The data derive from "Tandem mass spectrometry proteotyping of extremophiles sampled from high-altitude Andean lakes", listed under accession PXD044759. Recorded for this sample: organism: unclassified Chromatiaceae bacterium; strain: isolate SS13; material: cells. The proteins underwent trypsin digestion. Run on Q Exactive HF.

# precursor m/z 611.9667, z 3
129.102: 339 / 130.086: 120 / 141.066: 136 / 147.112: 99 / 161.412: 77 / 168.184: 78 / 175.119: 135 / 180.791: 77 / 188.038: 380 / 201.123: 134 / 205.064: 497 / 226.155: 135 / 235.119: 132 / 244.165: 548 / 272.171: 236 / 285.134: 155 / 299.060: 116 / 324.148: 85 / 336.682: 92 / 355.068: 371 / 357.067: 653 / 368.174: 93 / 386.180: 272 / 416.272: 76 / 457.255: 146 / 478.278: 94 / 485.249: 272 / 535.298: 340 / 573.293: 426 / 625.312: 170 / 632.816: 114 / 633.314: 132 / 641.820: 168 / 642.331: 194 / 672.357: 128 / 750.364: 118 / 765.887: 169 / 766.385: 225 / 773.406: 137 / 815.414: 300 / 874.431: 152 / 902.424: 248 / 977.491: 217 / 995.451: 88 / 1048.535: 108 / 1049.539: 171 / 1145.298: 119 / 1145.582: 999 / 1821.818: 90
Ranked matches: {"GM[+15.9949]VTFHPAGFTHGPHPK": "near certain"}
Monoisotopic mass: 1832.8781 Da | Mass error: +0.1 ppm | Share of listed intensity explained: 65% | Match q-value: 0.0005 | Observed mass: 1832.878 Da | Order not shown by the fragments: G1-M2, T4-F5, G9-F10, P14-H15
Peak assignments:
1145.582,y11
244.165,y2
205.064,b2
573.293,y11(2+)
535.298,y5
129.102,y1-H2O
815.414,y15(2+)
386.180,internal TFH
485.249,internal VTFH
766.385,y14(2+) 13C
977.491,y9
625.312,b6-CH4SO
765.887,y14(2+)
641.820,y12(2+)
285.134,internal FH
773.406,y7
141.066,b2-CH4SO
226.155,y2-H2O
201.123,internal VT
235.119,internal HP
633.314,y12-NH3(2+)
672.357,y6
130.086,y1-NH3
632.816,y12-H2O(2+)
1048.535,y10
147.112,y1
478.278,y4
368.174,internal TFH-H2O
336.682,y6(2+)